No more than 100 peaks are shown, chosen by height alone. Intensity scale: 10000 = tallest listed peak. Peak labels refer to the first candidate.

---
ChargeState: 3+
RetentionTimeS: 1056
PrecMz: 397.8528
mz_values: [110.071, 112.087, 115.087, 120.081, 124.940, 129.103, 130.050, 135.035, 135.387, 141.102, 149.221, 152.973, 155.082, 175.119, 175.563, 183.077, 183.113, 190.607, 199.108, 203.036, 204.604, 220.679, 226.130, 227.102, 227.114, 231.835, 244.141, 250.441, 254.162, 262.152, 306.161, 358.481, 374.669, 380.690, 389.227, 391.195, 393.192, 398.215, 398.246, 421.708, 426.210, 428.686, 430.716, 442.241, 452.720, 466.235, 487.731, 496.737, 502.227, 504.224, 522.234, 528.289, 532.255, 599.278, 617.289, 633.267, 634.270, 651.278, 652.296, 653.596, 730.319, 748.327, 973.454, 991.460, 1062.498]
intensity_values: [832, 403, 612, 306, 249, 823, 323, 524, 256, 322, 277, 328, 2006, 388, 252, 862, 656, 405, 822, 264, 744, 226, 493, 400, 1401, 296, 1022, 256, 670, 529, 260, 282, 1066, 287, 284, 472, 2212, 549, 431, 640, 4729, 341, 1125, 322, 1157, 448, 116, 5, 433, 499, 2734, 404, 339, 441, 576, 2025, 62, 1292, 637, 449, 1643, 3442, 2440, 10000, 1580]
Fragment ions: Imm-R-NH3 (112.087); b2-H2O (183.077); int(PE-CO) (199.108); int(SR-H2O) (226.130); int(PE) (227.102); int(SR) (244.141); int(RP) (254.162); y2 (306.161); y6^2 (374.669); y3 (393.192); b4-H2O (426.210); y7^2 (452.720); int(EESR) (502.227); y4-H2O (504.224); y4 (522.234); int(PEESR) (599.278); y5-H2O (633.267); y5-H2O iso1 (634.270); y5 (651.278); y6-H2O (730.319); y6 (748.327); y8-H2O (973.454); y8 (991.460); y9 (1062.498)
Peptide call: EASRPEESRM (prob. 99%)
Modified residues: none | Molecular formula: C46H78N16O19S | Calculated monoisotopic mass: 1190.5350 Da | Explained intensity: 67% | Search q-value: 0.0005 | Source protein: ARF GTPase-activating protein GIT2 (GIT2, Q14161) | Position in protein: 530-539

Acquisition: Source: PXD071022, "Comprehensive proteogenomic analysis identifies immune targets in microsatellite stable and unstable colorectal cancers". Derived from Homo sapiens. The sample: material: primary tumor tissue (colon); clinical group: colorectal adenocarcinoma; extract: HLA class I peptides (W6/32 immunoprecipitation). Was there a digestion step? No, the peptides were measured without protease treatment. What were the spectra measured on? Orbitrap Ascend.